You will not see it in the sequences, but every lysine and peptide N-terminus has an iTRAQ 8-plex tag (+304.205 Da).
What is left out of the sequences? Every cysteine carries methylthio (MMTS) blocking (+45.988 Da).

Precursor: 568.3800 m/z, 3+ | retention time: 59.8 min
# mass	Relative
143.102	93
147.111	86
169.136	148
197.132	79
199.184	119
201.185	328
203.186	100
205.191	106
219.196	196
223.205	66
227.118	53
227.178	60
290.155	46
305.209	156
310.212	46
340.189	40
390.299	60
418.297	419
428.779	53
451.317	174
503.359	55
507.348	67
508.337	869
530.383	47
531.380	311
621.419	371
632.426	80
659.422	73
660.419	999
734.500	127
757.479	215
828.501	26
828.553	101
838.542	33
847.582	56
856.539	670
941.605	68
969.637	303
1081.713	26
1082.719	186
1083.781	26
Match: LLEPVLLLGK (prob. 0.99)
Mods: only the fixed ones
Theoretical neutral mass: 1702.1218 Da
Mass error: -2.1 ppm
Matched intensity: 69%
Backbone bonds with an ion: 9 of 9
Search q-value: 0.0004
Residues the ladder does not order: none
Identified fragments: int(PVL) (310.212), a1 (390.299), b1 (418.297), y1 (451.317), y2 (508.337), b2 (531.380), y3 (621.419), a3 (632.426), b3 (660.419), y4 (734.500), b4 (757.479), b5-H2O (838.542), y5 (847.582), b5 (856.539), b6 (969.637), b7 (1082.719)

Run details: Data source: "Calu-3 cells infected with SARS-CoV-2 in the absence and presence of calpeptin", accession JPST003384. Biological source: Homo sapiens. Recorded for this sample: strain: Calu-3; material: cells. Digestion of the proteins employed trypsin. Tandem mass spectra were obtained on TripleTOF 5600.